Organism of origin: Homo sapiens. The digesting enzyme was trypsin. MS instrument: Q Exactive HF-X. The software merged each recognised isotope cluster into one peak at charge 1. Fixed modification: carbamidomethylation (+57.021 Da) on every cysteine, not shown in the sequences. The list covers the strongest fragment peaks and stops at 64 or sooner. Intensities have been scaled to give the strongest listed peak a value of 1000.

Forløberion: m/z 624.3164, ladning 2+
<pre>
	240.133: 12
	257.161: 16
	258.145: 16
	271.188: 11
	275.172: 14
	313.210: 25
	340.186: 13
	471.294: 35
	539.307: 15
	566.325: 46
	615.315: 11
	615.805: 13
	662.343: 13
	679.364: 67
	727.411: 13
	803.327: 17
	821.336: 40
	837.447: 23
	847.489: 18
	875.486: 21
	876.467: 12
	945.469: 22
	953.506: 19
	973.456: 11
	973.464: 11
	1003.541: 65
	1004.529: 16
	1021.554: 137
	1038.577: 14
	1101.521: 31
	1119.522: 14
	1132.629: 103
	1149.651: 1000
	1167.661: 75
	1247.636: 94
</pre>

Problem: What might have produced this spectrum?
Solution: RRPEAS[+79.9663]PVQK
Confidence: almost certain, 99%

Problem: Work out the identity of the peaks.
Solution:
mz,ion
257.161,y2-H2O
258.145,y2-NH3
275.172,y2
313.210,b2
340.186,b6-H3PO4²⁺
471.294,y4
539.307,b4
615.315,precursor-H2O²⁺
615.805,precursor-NH3²⁺
679.364,b6-H3PO4
837.447,y8-H3PO4
875.486,b8-H3PO4
945.469,a8
973.464,b8
1003.541,b9-H3PO4
1101.521,b9
1247.636,precursor